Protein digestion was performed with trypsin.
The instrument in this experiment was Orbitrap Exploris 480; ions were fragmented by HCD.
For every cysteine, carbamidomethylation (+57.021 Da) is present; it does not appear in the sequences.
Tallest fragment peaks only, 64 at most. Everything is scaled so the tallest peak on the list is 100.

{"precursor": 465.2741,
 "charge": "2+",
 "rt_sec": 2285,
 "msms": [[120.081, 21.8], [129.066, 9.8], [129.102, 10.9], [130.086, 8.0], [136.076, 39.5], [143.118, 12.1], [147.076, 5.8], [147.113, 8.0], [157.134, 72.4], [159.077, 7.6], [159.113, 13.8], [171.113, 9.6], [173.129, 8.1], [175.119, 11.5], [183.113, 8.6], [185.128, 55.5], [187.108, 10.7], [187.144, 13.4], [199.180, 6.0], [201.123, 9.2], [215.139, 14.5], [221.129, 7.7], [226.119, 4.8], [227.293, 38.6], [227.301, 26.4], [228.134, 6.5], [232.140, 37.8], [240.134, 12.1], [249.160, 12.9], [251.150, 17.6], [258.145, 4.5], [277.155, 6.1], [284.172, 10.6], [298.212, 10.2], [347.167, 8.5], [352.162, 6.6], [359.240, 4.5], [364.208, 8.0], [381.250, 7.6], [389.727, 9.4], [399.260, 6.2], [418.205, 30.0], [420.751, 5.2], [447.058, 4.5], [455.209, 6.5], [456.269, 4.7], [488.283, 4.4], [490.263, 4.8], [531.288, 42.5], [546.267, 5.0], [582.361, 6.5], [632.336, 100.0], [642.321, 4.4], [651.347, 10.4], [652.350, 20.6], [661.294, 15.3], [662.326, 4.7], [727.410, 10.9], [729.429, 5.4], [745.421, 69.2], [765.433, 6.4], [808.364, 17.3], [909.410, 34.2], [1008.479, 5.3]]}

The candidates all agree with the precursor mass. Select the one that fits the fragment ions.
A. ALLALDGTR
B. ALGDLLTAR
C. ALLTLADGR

Option C. Totals of matched b and y ions: 5 for A, 3 for B and 10 for C.

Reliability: 99%
Assignments:
y6 632.336
a2 157.134
y7 745.421
b2 185.128
y5 531.288
y2 232.140
y4 418.205
internal-LT 215.139
internal-LT-CO 187.144
y1 175.119
y7-H2O 727.410
b3 298.212
y3 347.167
y7-H2O++ 364.208
b4-H2O 381.250
b4 399.260
y8-H2O++ 420.751
prec-H2O++ 456.269
Likely also present: GAVASVTFDDFHK, 3+, precursor 465.23. Ions: b2 129.066, y1 147.113, b3 228.134, y2 284.172, y4 546.267, y5 661.294, y6 808.364, y7 909.410, y8 1008.479